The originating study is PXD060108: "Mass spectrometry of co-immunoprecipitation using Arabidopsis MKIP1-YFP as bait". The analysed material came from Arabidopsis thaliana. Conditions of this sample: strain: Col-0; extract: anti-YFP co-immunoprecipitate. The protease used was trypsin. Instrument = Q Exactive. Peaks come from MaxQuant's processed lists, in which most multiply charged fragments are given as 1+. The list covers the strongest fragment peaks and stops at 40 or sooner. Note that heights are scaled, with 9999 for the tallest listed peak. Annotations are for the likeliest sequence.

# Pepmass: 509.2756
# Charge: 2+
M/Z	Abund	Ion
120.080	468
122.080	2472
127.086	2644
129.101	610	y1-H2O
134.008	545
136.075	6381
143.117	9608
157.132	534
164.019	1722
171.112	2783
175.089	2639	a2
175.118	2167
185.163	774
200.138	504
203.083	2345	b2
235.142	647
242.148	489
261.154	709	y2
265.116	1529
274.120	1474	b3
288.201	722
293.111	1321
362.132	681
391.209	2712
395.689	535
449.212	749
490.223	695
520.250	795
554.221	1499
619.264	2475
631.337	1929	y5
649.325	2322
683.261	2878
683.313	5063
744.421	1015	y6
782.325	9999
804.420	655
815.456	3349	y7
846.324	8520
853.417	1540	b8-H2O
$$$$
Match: AMALLQENK (high)
Theoretical neutral mass: 1016.5325 Da
Precursor mass error: +4.1 ppm
Share of listed intensity explained: 17%
Bonds covered: 4 of 8
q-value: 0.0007
Measured neutral mass: 1016.537 Da